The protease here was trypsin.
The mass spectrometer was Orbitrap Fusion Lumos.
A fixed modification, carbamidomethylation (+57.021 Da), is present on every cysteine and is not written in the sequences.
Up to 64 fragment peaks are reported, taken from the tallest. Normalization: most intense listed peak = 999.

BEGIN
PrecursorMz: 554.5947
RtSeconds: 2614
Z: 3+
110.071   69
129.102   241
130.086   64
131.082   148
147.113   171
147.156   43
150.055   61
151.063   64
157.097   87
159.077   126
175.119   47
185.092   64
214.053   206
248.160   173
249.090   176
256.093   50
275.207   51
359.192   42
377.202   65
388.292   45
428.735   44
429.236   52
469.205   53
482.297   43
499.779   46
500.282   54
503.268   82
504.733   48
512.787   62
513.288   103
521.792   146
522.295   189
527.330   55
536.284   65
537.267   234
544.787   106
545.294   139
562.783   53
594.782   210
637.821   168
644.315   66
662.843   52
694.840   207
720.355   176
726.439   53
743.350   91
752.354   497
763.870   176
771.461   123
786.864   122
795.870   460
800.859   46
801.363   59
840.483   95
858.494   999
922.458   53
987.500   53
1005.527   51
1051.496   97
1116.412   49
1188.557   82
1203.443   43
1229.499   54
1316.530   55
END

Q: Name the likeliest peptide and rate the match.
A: ASDTVHEM[Oxidation]EEELKK 0.99

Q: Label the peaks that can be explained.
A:
147.113	y1
275.207	y2
388.292	y3
922.458	y7
1051.496	y8
1188.557	y9
594.782	y9++
644.315	y10++
694.840	y11++
752.354	y12++
795.870	y13++
159.077	b2
129.102	y1-H2O
130.086	y1-NH3
987.500	y8-CH4SO
562.783	y9-CH4SO++
662.843	y11-CH4SO++
720.355	y12-CH4SO++
743.350	y12-H2O++
763.870	y13-CH4SO++
786.864	y13-H2O++
256.093	b3-H2O
131.082	a2
110.071	immonium H

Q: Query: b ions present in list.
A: b2.

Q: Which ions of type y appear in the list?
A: y1, y2, y3, y7, y8, y9, y10, y11, y12 and y13.